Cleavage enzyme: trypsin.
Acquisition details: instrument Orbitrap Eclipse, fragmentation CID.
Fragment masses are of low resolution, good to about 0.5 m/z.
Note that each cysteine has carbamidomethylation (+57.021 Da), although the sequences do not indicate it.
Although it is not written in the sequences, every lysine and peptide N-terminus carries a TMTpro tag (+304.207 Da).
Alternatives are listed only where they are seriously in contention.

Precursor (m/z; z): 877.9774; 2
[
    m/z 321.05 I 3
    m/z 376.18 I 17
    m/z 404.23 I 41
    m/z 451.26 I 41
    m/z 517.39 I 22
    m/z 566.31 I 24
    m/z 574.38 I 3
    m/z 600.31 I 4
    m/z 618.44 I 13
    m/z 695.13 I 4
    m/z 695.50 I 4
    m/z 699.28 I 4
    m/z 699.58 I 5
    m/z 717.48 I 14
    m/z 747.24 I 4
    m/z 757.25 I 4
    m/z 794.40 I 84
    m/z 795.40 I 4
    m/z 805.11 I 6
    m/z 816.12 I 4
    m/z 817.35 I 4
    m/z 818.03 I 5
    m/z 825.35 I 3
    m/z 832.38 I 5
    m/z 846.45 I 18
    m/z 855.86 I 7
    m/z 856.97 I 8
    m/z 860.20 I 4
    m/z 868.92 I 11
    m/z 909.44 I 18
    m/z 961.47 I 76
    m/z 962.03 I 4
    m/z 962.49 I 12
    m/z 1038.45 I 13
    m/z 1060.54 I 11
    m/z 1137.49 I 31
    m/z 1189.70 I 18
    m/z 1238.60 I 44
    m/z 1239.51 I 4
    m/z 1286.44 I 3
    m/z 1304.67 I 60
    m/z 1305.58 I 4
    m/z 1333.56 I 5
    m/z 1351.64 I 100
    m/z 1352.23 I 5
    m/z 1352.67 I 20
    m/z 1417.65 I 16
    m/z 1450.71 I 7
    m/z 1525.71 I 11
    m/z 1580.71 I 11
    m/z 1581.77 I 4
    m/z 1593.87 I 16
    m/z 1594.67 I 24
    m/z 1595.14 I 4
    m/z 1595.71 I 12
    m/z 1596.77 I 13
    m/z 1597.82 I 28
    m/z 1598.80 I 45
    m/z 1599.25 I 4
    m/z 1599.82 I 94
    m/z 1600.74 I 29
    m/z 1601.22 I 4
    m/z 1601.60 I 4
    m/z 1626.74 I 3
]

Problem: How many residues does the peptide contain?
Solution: A total of 12 residues.

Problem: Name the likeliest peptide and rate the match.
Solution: VLTVEDVEDIYR
Conf.: high, 99%

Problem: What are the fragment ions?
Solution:
451.26 y3
566.31 y4
695.50 y5
794.40 y6
909.44 y7
1038.45 y8
1137.49 y9
1238.60 y10
1351.64 y11
404.23 b1
517.39 b2
618.44 b3
717.48 b4
846.45 b5
961.47 b6
1060.54 b7
1189.70 b8
1304.67 b9
1417.65 b10
1580.71 b11
321.05 y2-17
1333.56 y11-18
600.31 b3-18
699.58 b4-18
376.18 a1
868.92 precursor-18(2+)
795.40 y6 13C
1239.51 y10 13C
1305.58 b9 13C
1581.77 b11 13C

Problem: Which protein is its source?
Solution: Transcriptional regulator, GntR family (KY5_1146c, A0A291Q3W4), residues 80 to 91.